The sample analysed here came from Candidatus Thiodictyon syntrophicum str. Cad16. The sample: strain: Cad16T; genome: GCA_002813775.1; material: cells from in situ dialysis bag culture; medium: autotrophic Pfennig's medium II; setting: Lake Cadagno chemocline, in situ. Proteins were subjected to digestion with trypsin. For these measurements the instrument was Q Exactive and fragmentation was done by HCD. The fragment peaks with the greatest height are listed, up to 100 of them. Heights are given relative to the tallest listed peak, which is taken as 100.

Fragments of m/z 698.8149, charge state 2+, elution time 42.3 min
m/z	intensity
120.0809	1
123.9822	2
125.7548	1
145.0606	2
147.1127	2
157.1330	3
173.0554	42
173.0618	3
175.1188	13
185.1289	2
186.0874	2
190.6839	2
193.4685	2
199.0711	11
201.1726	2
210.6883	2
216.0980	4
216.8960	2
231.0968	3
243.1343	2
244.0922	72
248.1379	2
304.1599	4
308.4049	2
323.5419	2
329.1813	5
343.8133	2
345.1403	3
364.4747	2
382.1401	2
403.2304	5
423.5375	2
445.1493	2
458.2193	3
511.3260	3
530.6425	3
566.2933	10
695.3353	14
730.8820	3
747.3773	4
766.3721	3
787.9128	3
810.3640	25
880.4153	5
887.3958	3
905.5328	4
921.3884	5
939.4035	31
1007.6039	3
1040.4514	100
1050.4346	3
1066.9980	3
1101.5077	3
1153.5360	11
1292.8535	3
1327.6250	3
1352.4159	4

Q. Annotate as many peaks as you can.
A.
175.1188 y1 +R
304.1599 y2 +E
403.2304 y3 +V
566.2933 y4 +Y
695.3353 y5 +E
810.3640 y6 +D
939.4035 y7 +E
1040.4514 y8 +T
1153.5360 y9 +I
173.0554 b2 +DG
244.0922 b3 +A
458.2193 b5 +IT
921.3884 y7-H2O
145.0606 a2
216.0980 a3
157.1330 internal AI-CO
185.1289 internal AI
231.0968 internal TE

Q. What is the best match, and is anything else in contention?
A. DGAITEDEYVER, high

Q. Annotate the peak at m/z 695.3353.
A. m/z 695.3353 is assigned as y5, that is, the last 5 residues (EYVER), charge 1+.

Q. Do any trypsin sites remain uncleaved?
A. No missed sites.